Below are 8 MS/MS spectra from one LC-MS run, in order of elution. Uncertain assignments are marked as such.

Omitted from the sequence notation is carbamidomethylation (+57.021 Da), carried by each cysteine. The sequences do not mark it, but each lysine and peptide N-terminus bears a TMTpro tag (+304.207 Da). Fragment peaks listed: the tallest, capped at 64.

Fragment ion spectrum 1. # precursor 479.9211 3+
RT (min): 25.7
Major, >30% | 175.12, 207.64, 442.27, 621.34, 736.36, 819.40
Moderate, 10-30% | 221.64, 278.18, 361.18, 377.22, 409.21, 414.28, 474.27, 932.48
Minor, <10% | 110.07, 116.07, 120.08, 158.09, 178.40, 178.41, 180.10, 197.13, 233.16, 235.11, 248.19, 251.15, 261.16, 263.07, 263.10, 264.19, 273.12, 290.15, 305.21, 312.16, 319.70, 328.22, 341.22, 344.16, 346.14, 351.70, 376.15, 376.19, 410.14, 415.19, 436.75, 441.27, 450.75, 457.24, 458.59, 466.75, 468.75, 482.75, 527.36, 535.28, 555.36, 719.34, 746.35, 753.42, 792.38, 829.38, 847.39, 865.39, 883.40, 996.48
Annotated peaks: 110.07 imm(H), 120.08 imm(F), 158.09 y1-17, 175.12 y1, 221.64 b1^2, 233.16 int FL-28, 235.11 int DF-28, 261.16 int FL, 263.07 int M[+15.9949]D, 263.10 int DF, 273.12 y2-17, 278.18 b2^2, 290.15 y2, 305.21 cleaved tag, 344.16 y3-17, 351.70 b3^2, 361.18 y3, 376.15 int LM[+15.9949]D, 376.19 int DFL, 409.21 b4^2, 410.14 int M[+15.9949]DF, 414.28 a1, 442.27 b1, 457.24 y4-17, 458.59 parent-64^3, 474.27 y4, 482.75 b5^2, 527.36 a2, 555.36 b2, 621.34 y5, 719.34 y6-17, 736.36 y6, 753.42 b4-64, 819.40 y7-64, 865.39 y7-18, 883.40 y7, 932.48 y8-64, 996.48 y8
What it could be:
#1 HLM[+15.9949]DFLADR - 99%
Monoisotopic mass: 1436.7407 Da | Error: +0.6 ppm | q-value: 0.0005 | Source protein: Complement component 1 Q subcomponent-binding protein, mitochondrial (C1QBP, Q07021) | Position in protein: 238-246 | Measured neutral mass: 1436.741 Da

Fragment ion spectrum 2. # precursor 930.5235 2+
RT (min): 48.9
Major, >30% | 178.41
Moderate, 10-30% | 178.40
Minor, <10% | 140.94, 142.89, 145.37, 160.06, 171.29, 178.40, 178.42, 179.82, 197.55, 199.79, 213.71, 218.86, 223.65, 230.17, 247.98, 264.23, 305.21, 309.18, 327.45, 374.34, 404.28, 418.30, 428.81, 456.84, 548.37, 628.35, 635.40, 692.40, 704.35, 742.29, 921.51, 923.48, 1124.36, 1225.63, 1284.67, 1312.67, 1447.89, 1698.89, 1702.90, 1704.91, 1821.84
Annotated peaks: 305.21 cleaved tag, 418.30 b1, 548.37 y2, 635.40 y3, 921.51 parent-18^2, 923.48 y5-17, 1225.63 b9, 1284.67 y9, 1312.67 b10
What it could be:
#1 LTGSLSGW[+31.9898]SSPK - 40%
#2 other - 60%
Measured neutral mass: 1859.032 Da

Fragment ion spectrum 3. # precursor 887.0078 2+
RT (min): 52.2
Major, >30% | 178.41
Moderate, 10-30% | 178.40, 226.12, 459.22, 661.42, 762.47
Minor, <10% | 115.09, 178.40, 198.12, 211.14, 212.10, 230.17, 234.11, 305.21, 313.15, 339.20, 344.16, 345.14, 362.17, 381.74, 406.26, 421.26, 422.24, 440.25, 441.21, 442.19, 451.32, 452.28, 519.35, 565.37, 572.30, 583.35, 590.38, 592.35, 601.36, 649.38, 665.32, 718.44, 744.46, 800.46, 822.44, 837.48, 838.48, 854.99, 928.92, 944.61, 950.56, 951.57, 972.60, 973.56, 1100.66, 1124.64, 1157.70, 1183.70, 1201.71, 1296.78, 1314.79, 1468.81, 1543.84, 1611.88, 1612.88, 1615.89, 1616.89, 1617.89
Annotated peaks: 234.11 y2, 305.21 cleaved tag, 313.15 int PQS, 339.20 int PIQ, 344.16 y3-18, 345.14 y3-17, 362.17 y3, 406.26 b1, 440.25 int TPIQ, 441.21 y4-18, 442.19 y4-17, 459.22 y4, 519.35 b2, 572.30 y5, 590.38 b3, 661.42 b4, 744.46 b5-18, 762.47 b5, 944.61 a7, 972.60 b7, 1100.66 b8, 1183.70 b9-18, 1201.71 b9, 1296.78 b10-18, 1314.79 b10
What it could be:
#1 TIAATPIQTLPQSQ - 99%
Monoisotopic mass: 1772.0005 Da | Error: +0.3 ppm | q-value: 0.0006 | Source protein: POU domain, class 2, transcription factor 1 (POU2F1, P14859) | Position in protein: 255-268 | Measured neutral mass: 1772.001 Da

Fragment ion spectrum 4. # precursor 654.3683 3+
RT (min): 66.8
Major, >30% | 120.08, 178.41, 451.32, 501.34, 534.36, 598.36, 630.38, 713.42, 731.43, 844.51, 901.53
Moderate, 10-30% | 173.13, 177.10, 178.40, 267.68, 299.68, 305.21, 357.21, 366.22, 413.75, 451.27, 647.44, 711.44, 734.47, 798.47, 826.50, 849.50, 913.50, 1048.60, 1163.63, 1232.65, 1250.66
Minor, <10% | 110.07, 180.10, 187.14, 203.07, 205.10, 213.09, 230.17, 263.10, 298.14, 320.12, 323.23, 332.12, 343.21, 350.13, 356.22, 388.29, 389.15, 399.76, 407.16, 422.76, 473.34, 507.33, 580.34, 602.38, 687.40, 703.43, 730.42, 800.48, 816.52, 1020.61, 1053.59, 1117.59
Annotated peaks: 120.08 imm(F), 177.10 int GF-28, 203.07 int DS, 205.10 int GF, 263.10 int FD, 267.68 y2-64^2, 299.68 y2^2, 305.21 cleaved tag, 320.12 int GFD, 332.12 int FDS-18, 350.13 int FDS, 356.22 y3^2, 407.16 int GFDS, 451.32 y1, 473.34 a2, 501.34 b2, 534.36 y2-64, 580.34 y2-18, 598.36 y2, 602.38 a3, 630.38 b3, 647.44 y3-64, 703.43 a4, 711.44 y3, 713.42 b4-18, 731.43 b4, 734.47 y4-64, 798.47 y4, 816.52 a5, 826.50 b5-18, 844.51 b5, 849.50 y5-64, 901.53 b6, 913.50 y5, 1020.61 a7, 1048.60 b7, 1053.59 y7-64, 1117.59 y7, 1163.63 b8, 1232.65 b9-18, 1250.66 b9
What it could be:
#1 PVETIGFDSIM[+15.9949]K - 99%
Monoisotopic mass: 1960.0836 Da | Error: -0.3 ppm | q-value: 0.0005 | Source protein: Tubulin-specific chaperone E (TBCE, Q15813) | Position in protein: 110-121 | Measured neutral mass: 1960.083 Da

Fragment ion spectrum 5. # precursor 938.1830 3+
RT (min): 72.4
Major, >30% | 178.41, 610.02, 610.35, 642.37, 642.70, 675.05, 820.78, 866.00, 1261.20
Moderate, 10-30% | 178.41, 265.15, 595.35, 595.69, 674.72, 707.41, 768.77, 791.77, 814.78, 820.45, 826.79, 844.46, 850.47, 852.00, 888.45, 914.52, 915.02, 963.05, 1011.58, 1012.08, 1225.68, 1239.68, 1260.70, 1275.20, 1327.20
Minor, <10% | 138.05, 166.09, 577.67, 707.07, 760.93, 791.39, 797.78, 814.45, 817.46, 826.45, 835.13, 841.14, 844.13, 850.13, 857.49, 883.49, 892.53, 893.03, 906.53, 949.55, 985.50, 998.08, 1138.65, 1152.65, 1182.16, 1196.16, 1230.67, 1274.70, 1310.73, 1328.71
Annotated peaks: 166.09 y1, 265.15 y2, 760.93 b11^2, 791.39 y8, 857.49 b13-17^2, 866.00 b13^2, 888.45 y9, 914.52 b14^2, 915.02 b14^2+i, 963.05 b15^2, 985.50 y10, 1011.58 b16^2, 1012.08 b16^2+i, 1230.67 b21-17^2, 1274.70 b22^2
What it could be:
#1 SRPPEERPPGLPLPPPPPSSSAVF - 90%
Monoisotopic mass: 2811.5244 Da | Error: +1.0 ppm | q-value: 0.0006 | Source protein: Protein PRRC2A (PRRC2A, P48634) | Position in protein: 1440-1463 | Measured neutral mass: 2811.527 Da

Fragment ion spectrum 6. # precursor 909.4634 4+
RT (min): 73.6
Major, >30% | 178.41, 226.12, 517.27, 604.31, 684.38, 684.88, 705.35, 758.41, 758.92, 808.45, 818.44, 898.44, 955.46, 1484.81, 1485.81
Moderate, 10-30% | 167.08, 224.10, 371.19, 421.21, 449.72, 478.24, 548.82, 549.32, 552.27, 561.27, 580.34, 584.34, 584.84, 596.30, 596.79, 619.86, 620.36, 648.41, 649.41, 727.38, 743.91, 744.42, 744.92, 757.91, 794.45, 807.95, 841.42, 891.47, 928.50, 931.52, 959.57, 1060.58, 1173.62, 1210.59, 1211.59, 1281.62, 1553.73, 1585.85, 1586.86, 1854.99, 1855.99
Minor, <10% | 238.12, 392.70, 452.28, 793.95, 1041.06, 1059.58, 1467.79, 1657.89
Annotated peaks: 371.19 int PTAT, 452.28 b1, 517.27 y5, 580.34 b3, 596.30 int PQPTAT, 604.31 y6, 705.35 y7, 727.38 b4, 818.44 y8, 841.42 b6, 891.47 b8-64, 898.44 b7, 931.52 y9, 955.46 b8, 1059.58 y10, 1060.58 y10+i, 1173.62 y11, 1210.59 b11, 1211.59 b11+i, 1281.62 b12, 1467.79 y14-17, 1484.81 y14, 1485.81 y14+i, 1553.73 b16, 1585.85 y15, 1586.86 y15+i, 1854.99 y18, 1855.99 y18+i
What it could be:
#1 FGAM[+15.9949]GGGGPSAAGGGTPQPTATPTLNQLLTSPSSAR at M+2 - 95%
Monoisotopic mass: 3631.8225 Da | Source protein: AT-rich interactive domain-containing protein 1A (ARID1A, O14497) | Position in protein: 271-306 | Measured neutral mass: 3633.824 Da (M+2 peak)

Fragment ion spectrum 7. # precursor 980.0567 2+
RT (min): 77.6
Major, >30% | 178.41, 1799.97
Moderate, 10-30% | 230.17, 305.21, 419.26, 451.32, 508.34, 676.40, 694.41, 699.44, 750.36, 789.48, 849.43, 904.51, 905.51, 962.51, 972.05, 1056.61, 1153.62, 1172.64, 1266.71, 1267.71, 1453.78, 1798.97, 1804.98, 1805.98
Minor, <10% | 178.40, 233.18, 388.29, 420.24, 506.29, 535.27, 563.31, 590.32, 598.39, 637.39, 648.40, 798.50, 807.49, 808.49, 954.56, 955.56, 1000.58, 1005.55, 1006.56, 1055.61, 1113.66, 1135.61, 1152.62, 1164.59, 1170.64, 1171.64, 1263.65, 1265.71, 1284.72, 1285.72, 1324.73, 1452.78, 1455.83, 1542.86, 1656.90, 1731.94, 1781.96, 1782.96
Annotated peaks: 305.21 cleaved tag, 419.26 b1, 451.32 y1, 506.29 b2, 508.34 y2, 563.31 b3, 637.39 y3, 648.40 a4, 676.40 b4, 694.41 y4, 789.48 b5, 807.49 y5, 904.51 b6, 954.56 y6, 1005.55 b7, 1055.61 y7, 1152.62 b8, 1170.64 y8, 1265.71 b9
What it could be:
#1 NSGLLDTFIGEGK - 99%
Monoisotopic mass: 1958.0970 Da | Error: +0.9 ppm | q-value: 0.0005 | Source protein: UTP--glucose-1-phosphate uridylyltransferase (UGP2, Q16851) | Position in protein: 232-244 | Measured neutral mass: 1958.099 Da

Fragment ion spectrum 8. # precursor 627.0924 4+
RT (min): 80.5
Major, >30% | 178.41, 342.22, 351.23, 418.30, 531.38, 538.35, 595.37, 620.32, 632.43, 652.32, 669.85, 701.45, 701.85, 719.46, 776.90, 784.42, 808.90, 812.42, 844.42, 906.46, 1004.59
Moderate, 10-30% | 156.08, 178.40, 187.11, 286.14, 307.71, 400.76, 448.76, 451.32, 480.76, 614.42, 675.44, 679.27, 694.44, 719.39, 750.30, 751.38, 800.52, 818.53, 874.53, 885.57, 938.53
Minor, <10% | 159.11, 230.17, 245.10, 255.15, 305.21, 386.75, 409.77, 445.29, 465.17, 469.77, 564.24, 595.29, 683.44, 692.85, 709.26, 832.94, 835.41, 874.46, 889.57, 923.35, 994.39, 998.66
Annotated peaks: 159.11 int SV-28, 187.11 int SV, 245.10 int PM[+15.9949], 286.14 int VAD, 305.21 cleaved tag, 418.30 b1, 451.32 y1, 465.17 int VNND[+21.9819], 469.77 y6^2, 531.38 b2, 538.35 y2, 595.29 y8^2, 595.37 y3, 614.42 b3-18, 620.32 y9-64^2, 632.43 b3, 652.32 y9^2, 669.85 y10-64^2, 692.85 y10-18^2, 694.44 y4, 701.45 b4-18, 701.85 y10^2, 719.39 y11-64^2, 719.46 b4, 751.38 y11^2, 776.90 y12-64^2, 800.52 b5-18, 808.90 y12^2, 812.42 y13-64^2, 818.53 b5, 835.41 y13-18^2, 844.42 y13^2, 874.53 y6-64, 889.57 b6, 938.53 y6, 1004.59 b7
What it could be:
#1 LITSVADVVNNDPM[+15.9949]VGSK and a sodium ion in place of a proton (+21.982 Da), position not fixed by the fragments - 90%
Source protein: Glycogen phosphorylase, liver form (PYGL, P06737) | Position in protein: 623-640 | Measured neutral mass: 2504.340 Da

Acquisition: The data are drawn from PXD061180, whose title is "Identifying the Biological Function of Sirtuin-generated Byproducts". Sample from Homo sapiens. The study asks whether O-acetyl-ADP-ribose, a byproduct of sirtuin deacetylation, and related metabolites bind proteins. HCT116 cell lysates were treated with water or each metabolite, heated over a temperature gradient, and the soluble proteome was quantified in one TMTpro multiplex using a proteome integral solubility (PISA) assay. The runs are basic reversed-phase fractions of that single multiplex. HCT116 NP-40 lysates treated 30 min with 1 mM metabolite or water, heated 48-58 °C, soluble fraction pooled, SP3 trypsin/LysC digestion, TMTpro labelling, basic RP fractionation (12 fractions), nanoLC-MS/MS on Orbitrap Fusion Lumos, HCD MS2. Recorded for this sample: strain: HCT116; material: cell lysate; extract: soluble fraction after 48-58 °C heat gradient; multiplexed treatments: water control, O-acetyl-ADP-ribose, ADP-ribose, nicotinamide, NAD, AMP (1 mM each). Digestion enzyme: trypsin. Peptides were fragmented with HCD and the spectra were recorded on Orbitrap Fusion Lumos.